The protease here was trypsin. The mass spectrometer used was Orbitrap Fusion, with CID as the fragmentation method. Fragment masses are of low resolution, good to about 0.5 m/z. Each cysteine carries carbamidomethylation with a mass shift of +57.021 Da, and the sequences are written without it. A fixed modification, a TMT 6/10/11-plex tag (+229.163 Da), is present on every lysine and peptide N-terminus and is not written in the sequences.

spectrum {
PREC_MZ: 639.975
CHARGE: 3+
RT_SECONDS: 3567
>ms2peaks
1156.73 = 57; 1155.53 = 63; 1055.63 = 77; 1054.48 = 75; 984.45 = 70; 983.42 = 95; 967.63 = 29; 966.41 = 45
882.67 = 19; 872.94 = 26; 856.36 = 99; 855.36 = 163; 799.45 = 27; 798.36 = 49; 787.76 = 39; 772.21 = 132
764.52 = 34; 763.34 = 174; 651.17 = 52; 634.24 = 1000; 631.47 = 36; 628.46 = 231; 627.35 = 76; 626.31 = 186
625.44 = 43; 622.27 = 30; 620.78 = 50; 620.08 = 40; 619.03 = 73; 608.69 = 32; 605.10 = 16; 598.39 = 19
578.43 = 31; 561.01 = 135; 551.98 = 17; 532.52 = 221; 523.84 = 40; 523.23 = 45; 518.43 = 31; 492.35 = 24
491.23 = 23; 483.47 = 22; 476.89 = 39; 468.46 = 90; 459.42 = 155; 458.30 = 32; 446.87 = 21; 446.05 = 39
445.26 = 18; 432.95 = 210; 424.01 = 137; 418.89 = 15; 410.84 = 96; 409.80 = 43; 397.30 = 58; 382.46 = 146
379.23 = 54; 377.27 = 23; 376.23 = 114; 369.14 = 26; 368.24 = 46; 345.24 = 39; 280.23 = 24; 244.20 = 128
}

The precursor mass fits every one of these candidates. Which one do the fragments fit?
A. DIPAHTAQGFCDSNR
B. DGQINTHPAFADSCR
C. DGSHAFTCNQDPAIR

DIPAHTAQGFCDSNR (A). The number of matched b and y ions is 22 for A, 3 for B and 3 for C.

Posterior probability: 0.99
Assigned peaks: {"345.24": "b1", "376.23": "y3", "377.27": "y3+i", "382.46": "b5^2", "432.95": "b6^2", "458.30": "b2", "459.42": "b7-H2O^2", "468.46": "b7^2", "491.23": "y4", "492.35": "y8^2", "532.52": "b8^2", "561.01": "b9^2", "578.43": "y10^2", "626.31": "b4", "627.35": "b4+i", "651.17": "y5", "772.21": "b12^2", "798.36": "y6", "799.45": "y6+i", "855.36": "y7", "856.36": "y7+i", "966.41": "y8-NH3", "983.42": "y8", "984.45": "y8+i", "1054.48": "y9", "1155.53": "y10", "1156.73": "y10+i"}